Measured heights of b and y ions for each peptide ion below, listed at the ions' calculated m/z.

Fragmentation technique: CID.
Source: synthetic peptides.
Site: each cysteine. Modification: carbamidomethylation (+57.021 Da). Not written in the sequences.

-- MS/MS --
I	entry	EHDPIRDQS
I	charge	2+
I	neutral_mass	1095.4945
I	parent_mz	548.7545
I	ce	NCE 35
m/z | intensidade | atribuição
830.400 | 57 | y7
715.373 | 100 | y6
505.237 | 19 | y4
496.233 | 33 | b8++
484.233 | 10 | y8++
432.204 | 10 | b7++
382.136 | 52 | b3
267.109 | 33 | b2
234.108 | 5 | y2

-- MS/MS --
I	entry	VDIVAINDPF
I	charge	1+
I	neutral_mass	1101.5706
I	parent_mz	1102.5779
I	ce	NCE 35
m/z | intensidade | atribuição
888.483 | 4 | y8
840.446 | 100 | b8
775.398 | 4 | y7
725.419 | 10 | b7
676.330 | 29 | y6
611.376 | 38 | b6
605.293 | 4 | y5
498.292 | 19 | b5
492.209 | 2 | y4
427.255 | 7 | b4
378.166 | 1 | y3
328.187 | 3 | b3

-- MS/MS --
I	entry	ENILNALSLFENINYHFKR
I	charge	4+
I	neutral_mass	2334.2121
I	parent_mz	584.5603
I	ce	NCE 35
m/z | intensidade | atribuição
968.541 | 2 | b9
933.487 | 3 | y15++
876.465 | 2 | y14++
855.457 | 2 | b8
840.946 | 5 | y13++
784.404 | 42 | y12++
768.425 | 2 | b7
750.405 | 5 | y5
740.888 | 12 | y11++
736.064 | 3 | y18+++
721.041 | 3 | b18+++
698.049 | 19 | y17+++
684.346 | 37 | y10++
660.355 | 100 | y16+++
655.341 | 4 | b6
610.812 | 19 | y9++
560.967 | 12 | y13+++
546.291 | 8 | y8++
523.272 | 10 | y12+++
494.261 | 10 | y11+++
489.269 | 4 | y7++
470.261 | 2 | b4
456.567 | 13 | y10+++
450.282 | 1 | y3
432.727 | 2 | y6++
407.544 | 2 | y9+++
375.706 | 2 | y5++
357.177 | 2 | b3
294.174 | 1 | y4++
244.093 | 1 | b2
225.645 | 2 | y3++

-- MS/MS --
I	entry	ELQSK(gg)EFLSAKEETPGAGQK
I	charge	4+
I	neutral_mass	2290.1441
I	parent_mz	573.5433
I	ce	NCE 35
m/z | intensidade | atribuição
980.487 | 1 | b17++
976.473 | 2 | b7
944.968 | 2 | b16++
916.437 | 3 | y9
867.931 | 61 | b14++
829.405 | 3 | b6
817.407 | 9 | b13++
796.402 | 8 | y15++
787.394 | 3 | y8
752.886 | 6 | b12++
731.880 | 23 | y14++
721.374 | 8 | y19+++
715.687 | 11 | b19+++
700.362 | 3 | b5
688.364 | 5 | b11++
683.680 | 13 | y18+++
673.001 | 8 | b18+++
658.352 | 62 | y7
653.993 | 6 | b17+++
640.994 | 15 | y17+++
630.314 | 3 | b16+++
624.317 | 13 | b10++
611.307 | 10 | b15+++
601.804 | 78 | y12++
588.798 | 6 | b9++
578.956 | 1 | b14+++
558.288 | 60 | y11++
557.304 | 91 | y6
545.282 | 53 | b8++
531.270 | 11 | y15+++
522.770 | 12 | y10++
502.260 | 5 | b12+++
488.740 | 26 | b7++
460.251 | 23 | y5
459.245 | 8 | b11+++
458.225 | 7 | b4
439.233 | 9 | y13+++
415.206 | 5 | b6++
403.230 | 7 | y4
401.539 | 2 | y12+++
394.201 | 2 | y8++
372.528 | 3 | y11+++
371.193 | 9 | b3
332.193 | 5 | y3
329.680 | 6 | y7++
279.156 | 100 | y6++
275.171 | 2 | y2
243.134 | 5 | b2
230.629 | 1 | y5++
202.119 | 1 | y4++

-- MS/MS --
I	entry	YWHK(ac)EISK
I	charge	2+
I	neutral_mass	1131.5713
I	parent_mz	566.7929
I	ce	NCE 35
m/z | intensidade | atribuição
986.473 | 7 | b7
969.515 | 3 | y7
899.441 | 15 | b6
786.357 | 9 | b5
783.436 | 100 | y6
657.314 | 5 | b4
646.377 | 37 | y5
493.740 | 2 | b7++
487.209 | 22 | b3
485.261 | 21 | y7++
476.271 | 10 | y4
392.222 | 83 | y6++
350.150 | 23 | b2
347.229 | 7 | y3
329.161 | 1 | b4++
234.145 | 6 | y2

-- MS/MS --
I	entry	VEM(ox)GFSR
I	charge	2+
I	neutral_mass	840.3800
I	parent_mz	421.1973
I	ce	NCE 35
m/z | intensidade | atribuição
742.319 | 9 | y6
613.276 | 100 | y5
580.244 | 3 | b5
466.241 | 45 | y4
409.219 | 6 | y3
376.154 | 16 | b3
371.663 | 20 | y6++
307.142 | 15 | y5++
262.151 | 11 | y2
229.118 | 40 | b2
175.119 | 2 | y1

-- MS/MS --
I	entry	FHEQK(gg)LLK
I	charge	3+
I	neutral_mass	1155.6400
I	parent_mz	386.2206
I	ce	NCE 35
m/z | intensidade | atribuição
897.458 | 6 | b6
784.374 | 7 | b5
743.477 | 1 | y5
615.419 | 6 | y4
542.236 | 25 | b4
505.775 | 100 | b7++
449.233 | 57 | b6++
436.764 | 13 | y6++
414.177 | 18 | b3
392.690 | 15 | b5++
373.281 | 73 | y3
372.242 | 15 | y5++
308.213 | 12 | y4++
285.135 | 53 | b2
271.622 | 3 | b4++
260.197 | 75 | y2
187.144 | 3 | y3++
147.113 | 49 | y1
143.071 | 1 | b2++
130.602 | 1 | y2++

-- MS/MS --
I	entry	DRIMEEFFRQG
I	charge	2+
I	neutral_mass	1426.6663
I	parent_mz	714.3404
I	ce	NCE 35
m/z | intensidade | atribuição
1156.546 | 6 | y9
1068.482 | 4 | b8
1043.462 | 6 | y8
921.413 | 6 | b7
912.421 | 5 | y7
783.378 | 10 | y6
774.345 | 8 | b6
676.824 | 20 | b10++
656.827 | 100 | y10++
654.336 | 11 | y5
645.302 | 8 | b5
612.795 | 9 | b9++
578.776 | 2 | y9++
534.745 | 1 | b8++
516.260 | 2 | b4
507.267 | 2 | y4
456.714 | 2 | y7++
385.219 | 1 | b3
360.199 | 1 | y3
272.135 | 2 | b2

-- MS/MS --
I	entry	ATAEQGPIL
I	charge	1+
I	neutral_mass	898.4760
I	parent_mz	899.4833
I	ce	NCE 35
m/z | intensidade | atribuição
828.446 | 2 | y8
768.389 | 100 | b8
727.398 | 18 | y7
656.361 | 10 | y6
655.305 | 2 | b7
558.252 | 30 | b6
527.319 | 38 | y5
501.230 | 24 | b5
399.260 | 14 | y4
373.172 | 6 | b4
342.239 | 8 | y3

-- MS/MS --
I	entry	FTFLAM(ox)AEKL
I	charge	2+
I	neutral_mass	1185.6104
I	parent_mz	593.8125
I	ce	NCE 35
m/z | intensidade | atribuição
1055.523 | 25 | b9
1039.549 | 3 | y9
938.502 | 68 | y8
927.428 | 100 | b8
798.385 | 10 | b7
791.433 | 32 | y7
727.348 | 27 | b6
678.349 | 53 | y6
607.312 | 20 | y5
580.313 | 20 | b5
528.265 | 75 | b9++
520.278 | 8 | y9++
509.276 | 22 | b4
469.754 | 35 | y8++
460.277 | 15 | y4
396.192 | 13 | b3
389.239 | 7 | y3
260.197 | 33 | y2
249.123 | 22 | b2